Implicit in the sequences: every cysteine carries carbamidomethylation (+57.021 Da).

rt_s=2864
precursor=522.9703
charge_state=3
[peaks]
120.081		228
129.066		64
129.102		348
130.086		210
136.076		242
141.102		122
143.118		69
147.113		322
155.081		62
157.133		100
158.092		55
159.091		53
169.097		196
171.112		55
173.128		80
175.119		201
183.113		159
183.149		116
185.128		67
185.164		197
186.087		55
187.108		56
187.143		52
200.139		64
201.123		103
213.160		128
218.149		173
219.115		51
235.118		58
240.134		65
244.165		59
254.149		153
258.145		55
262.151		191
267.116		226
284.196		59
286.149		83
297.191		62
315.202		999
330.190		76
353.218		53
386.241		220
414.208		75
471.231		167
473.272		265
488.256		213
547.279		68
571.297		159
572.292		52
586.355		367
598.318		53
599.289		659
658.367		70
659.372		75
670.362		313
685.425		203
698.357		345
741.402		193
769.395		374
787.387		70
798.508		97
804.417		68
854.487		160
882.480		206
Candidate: REQGQVALVLSAPAK
Match probability: 99%
Other candidates: none
Mods: none; Formula: C68H119N21O21; Error: +0.1 ppm; Intensity explained: 72%; Backbone bonds with an ion: 13 of 14; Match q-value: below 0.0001; Source protein: Bifunctional aspartokinase/homoserine dehydrogenase (thrA, B1VJ39); Protein positions: 28-42; Protein's organism: Proteus mirabilis; Order taken from the database: R1-E2
Peak annotations: 147.113 -> y1; 218.149 -> y2; 315.202 -> y3; 386.241 -> y4; 473.272 -> y5; 586.355 -> y6; 685.425 -> y7; 798.508 -> y8; 286.149 -> b2; 414.208 -> b3; 471.231 -> b4; 599.289 -> b5; 698.357 -> b6; 769.395 -> b7; 882.480 -> b8; 129.102 -> y1-H2O; 130.086 -> y1-NH3; 200.139 -> y2-H2O; 201.123 -> y2-NH3; 297.191 -> y3-H2O; 571.297 -> a5; 670.362 -> a6; 741.402 -> a7; 854.487 -> a8; 141.102 -> int AP-CO; 143.118 -> int VA-CO; 157.133 -> int AL-CO; 158.092 -> int QG-CO; 169.097 -> int AP; 171.112 -> int VA; 185.128 -> int AL; 185.164 -> int LV-CO; 186.087 -> int QG; 213.160 -> int LV; 240.134 -> int APA; 284.196 -> int VAL

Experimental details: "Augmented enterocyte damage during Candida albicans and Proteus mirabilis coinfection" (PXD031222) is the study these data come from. The study covers Candida albicans and Proteus mirabilis HI4320. Sample conditions: strain: HI4320; medium: KBM cell culture medium; treatment: none (unconditioned medium); time: 5 h. Enzymatic digestion was performed using trypsin. Which instrument? Q Exactive HF.